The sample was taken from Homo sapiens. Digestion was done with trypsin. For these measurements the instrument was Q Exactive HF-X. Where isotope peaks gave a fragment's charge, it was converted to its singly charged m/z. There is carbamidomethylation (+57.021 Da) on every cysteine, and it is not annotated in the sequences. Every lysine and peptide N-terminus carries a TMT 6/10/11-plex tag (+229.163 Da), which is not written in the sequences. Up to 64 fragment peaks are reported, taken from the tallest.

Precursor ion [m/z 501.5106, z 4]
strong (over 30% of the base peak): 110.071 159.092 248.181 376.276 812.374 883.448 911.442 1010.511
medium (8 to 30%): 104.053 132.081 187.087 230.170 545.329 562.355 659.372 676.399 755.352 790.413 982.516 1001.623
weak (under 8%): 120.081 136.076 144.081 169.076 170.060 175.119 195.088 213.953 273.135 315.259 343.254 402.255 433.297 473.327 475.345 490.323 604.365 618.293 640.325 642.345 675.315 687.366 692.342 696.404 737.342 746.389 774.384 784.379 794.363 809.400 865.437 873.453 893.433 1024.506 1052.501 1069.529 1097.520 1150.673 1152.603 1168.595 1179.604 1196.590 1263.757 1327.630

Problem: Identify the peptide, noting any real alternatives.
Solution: HGTDDGVVWMNWK
How sure: 0.99
Runners-up: none

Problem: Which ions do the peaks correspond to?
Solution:
104.053 → M immonium
110.071 → H immonium
159.092 → W immonium
230.170 → tag ion
376.276 → y1
545.329 → y2-NH3
562.355 → y2
640.325 → b4
659.372 → y3-NH3
676.399 → y3
737.342 → b5-H2O
755.352 → b5
784.379 → a6
790.413 → y4-NH3
794.363 → b6-H2O
812.374 → b6
883.448 → a7
893.433 → b7-H2O
911.442 → b7
982.516 → a8
1010.511 → b8
1168.595 → a9
1196.590 → b9
1327.630 → b10

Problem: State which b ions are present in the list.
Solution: b4, b5, b6, b7, b8, b9 and b10.

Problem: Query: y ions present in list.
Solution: y1, y2 and y3.

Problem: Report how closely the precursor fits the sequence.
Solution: m/z calculated: 501.5107. Resulting error: -0.2 ppm.